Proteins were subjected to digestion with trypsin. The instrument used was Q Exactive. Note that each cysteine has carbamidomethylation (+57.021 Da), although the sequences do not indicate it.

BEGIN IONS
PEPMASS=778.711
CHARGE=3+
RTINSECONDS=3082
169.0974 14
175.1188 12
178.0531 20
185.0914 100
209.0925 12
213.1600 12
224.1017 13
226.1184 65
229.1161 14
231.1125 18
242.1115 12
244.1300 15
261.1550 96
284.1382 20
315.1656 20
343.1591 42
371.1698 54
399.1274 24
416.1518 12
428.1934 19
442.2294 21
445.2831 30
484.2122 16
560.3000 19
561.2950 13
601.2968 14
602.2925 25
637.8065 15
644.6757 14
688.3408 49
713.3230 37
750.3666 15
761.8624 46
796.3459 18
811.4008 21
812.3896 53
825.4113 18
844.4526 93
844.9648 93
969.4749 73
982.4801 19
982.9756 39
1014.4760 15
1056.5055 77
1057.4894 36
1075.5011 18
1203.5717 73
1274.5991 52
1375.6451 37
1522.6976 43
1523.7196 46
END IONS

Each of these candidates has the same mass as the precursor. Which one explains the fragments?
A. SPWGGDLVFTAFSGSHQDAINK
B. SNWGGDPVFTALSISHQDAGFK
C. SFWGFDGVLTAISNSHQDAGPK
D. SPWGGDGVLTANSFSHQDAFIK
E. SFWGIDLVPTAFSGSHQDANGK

Option A: SPWGGDLVFTAFSGSHQDAINK. For the b and y ions, the match counts are 21 for A, 0 for B, 1 for C, 5 for D and 0 for E.

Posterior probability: 0.99
Annotation:
  185.0914 b(2)
  213.1600 internal LV
  229.1161 internal DL
  244.1300 y(2)-17
  261.1550 y(2)
  284.1382 internal PW
  343.1591 internal GGDL
  371.1698 b(3)
  416.1518 internal WGGD
  428.1934 b(4)
  445.2831 y(4)
  560.3000 y(5)
  602.2925 y(11)^2
  637.8065 y(12)^2
  688.3408 y(13)^2
  713.3230 b(7)
  761.8624 y(14)^2
  811.4008 y(15)^2
  812.3896 b(8)
  825.4113 y(7)
  969.4749 y(9)
  982.4801 y(19)^2
  982.9756 y(19)^2 iso1
  1056.5055 y(10)
  1075.5011 y(20)^2
  1203.5717 y(11)
  1274.5991 y(12)
  1375.6451 y(13)